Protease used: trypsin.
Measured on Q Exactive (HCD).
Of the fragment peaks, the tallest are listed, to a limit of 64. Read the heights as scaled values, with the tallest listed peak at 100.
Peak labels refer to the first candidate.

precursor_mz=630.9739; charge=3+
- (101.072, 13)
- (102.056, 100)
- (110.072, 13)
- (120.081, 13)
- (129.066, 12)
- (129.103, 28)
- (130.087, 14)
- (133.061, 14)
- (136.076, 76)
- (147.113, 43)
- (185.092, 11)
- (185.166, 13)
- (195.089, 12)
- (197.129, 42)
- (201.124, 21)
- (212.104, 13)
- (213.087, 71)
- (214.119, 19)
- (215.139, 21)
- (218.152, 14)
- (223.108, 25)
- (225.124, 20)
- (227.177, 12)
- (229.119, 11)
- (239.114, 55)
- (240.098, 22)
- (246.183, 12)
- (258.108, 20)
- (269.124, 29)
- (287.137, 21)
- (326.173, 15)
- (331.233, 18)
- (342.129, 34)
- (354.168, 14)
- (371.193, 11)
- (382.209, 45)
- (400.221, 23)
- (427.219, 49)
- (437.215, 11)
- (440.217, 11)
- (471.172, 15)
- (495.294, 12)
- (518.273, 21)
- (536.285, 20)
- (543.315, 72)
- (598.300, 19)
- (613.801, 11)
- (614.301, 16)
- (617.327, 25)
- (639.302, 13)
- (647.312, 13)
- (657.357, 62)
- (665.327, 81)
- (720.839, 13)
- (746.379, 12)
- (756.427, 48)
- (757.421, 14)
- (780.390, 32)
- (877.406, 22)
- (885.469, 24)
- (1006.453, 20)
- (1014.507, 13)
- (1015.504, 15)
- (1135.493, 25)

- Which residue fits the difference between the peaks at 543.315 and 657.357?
  Gap of 114.042 observed, consistent with residue mass 114.043 for asparagine (N).

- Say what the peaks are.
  [(102.056, "immonium E"), (110.072, "immonium H"), (129.103, "y1-H2O"), (130.087, "y1-NH3"), (147.113, "y1"), (201.124, "y2-NH3"), (218.152, "y2"), (239.114, "b2"), (326.173, "int VEP"), (331.233, "y3"), (342.129, "int EPD"), (427.219, "int PTVE"), (437.215, "b4"), (440.217, "int EVNP"), (471.172, "int EPDE"), (518.273, "b5-H2O"), (536.285, "b5"), (543.315, "y5"), (613.801, "y11++"), (614.301, "y11++ isotope"), (639.302, "int PTVEPD"), (647.312, "b6-H2O"), (657.357, "y6"), (665.327, "b6"), (756.427, "y7"), (877.406, "b8"), (885.469, "y8"), (1006.453, "b9"), (1014.507, "y9"), (1015.504, "y9 isotope"), (1135.493, "b10")]

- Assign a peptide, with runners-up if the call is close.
  * THPTVEPDEEVNPDLAK, 0.99

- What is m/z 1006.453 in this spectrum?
  It is b9 at m/z 1006.453: the first 9 residues (THPTVEPDE), charge 1+.

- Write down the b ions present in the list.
  b2, b4, b5, b6, b8, b9 and b10.

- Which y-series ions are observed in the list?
  y1, y2, y3, y5, y6, y7, y8, y9 and y11.